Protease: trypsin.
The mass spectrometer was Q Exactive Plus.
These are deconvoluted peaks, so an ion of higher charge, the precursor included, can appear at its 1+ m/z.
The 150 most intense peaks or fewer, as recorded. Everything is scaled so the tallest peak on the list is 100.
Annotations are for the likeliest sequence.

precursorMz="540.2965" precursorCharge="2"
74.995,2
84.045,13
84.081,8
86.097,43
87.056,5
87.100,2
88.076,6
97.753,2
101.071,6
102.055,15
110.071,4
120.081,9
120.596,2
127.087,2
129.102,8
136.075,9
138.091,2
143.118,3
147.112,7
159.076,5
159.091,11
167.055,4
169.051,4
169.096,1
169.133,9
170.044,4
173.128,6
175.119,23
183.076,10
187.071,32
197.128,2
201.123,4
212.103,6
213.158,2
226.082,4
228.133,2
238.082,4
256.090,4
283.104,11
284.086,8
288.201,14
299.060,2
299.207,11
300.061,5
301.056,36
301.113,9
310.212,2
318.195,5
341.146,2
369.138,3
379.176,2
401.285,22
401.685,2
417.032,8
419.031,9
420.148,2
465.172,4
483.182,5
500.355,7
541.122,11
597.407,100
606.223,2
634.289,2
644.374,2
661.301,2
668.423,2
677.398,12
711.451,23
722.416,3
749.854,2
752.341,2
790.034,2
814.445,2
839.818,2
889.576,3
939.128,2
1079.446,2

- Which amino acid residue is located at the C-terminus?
  Arginine, i.e. R.

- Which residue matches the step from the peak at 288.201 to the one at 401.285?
  Gap: 113.084 | Match: leucine or isoleucine (L/I) | Residue mass: 113.084

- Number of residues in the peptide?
  It contains 10 residues.

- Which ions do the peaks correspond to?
  175.119 y1+ +R; 288.201 y2+ +I; 401.285 y3+ +L; 500.355 y4+ +V; 597.407 y5+ +P; 299.207 y5++; 711.451 y6+ +N; 183.076 b2+ +(pyro)-QA; 369.138 b4+ +GE; 483.182 b5+ +N; 465.172 b5-H2O+; 661.301 b7-H2O+; 84.045 a1+; 212.103 a3+; 341.146 a4+; 159.076 internal GE-CO; 169.133 internal PV-CO; 187.071 internal GE; 197.128 internal PV; 213.158 internal VL; 283.104 internal GEN-H2O; 301.113 internal GEN; 310.212 internal PVL; 86.097 imm L/I; 87.056 imm N; 101.071 imm Q; 102.055 imm E; 87.100 imm L/I M+1

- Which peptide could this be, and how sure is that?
  (pyro)-QAGENPVLIR
Confidence: 0.99
Not ruled out: none close